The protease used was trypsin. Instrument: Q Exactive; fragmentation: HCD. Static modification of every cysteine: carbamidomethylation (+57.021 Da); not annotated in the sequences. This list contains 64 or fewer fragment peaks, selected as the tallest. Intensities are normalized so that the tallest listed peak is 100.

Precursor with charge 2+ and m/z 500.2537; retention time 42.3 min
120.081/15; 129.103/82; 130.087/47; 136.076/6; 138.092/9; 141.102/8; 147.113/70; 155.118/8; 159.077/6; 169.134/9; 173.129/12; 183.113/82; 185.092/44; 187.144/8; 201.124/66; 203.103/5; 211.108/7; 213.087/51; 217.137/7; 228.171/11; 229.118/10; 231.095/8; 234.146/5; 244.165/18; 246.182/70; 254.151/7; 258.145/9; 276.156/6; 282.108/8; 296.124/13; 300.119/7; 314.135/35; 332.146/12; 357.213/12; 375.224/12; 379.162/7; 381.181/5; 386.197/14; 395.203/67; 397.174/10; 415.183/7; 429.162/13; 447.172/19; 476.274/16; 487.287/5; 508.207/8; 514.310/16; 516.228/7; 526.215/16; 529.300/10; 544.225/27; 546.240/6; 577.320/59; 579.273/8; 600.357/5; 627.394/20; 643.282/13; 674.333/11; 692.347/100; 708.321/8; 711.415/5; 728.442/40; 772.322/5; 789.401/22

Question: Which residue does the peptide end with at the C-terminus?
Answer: It is lysine (K).

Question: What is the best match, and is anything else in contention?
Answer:
1. (-17.03)-QVPDTTEVK	secure, 99%

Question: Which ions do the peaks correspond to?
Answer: 692.347 y6; 183.113 a2; 129.103 y1-H2O; 246.182 y2; 147.113 y1; 395.203 y7++; 201.124 int. EV-CO; 577.320 y5; 213.087 int. PD; 130.087 y1-NH3; 185.092 int. PD-CO; 314.135 int. PDT; 544.225 int. PDTTE; 789.401 y7; 447.172 int. DTTE; 476.274 y4; 386.197 y7-H2O++; 296.124 int. PDT-H2O; 357.213 y3-H2O; 375.224 y3; 332.146 int. TTE; 674.333 y6-H2O; 228.171 y2-H2O; 229.118 int. EV; 211.108 b2; 415.183 int. PDTT; 203.103 int. TT

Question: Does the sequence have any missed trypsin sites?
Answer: No.

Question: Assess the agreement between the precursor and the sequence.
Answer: Expected m/z 500.2533; deviation +0.8 ppm.

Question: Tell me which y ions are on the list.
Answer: y1, y2, y3, y4, y5, y6 and y7.

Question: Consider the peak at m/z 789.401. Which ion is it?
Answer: m/z 789.401 is assigned as y7, that is, the last 7 residues (PDTTEVK), charge 1+.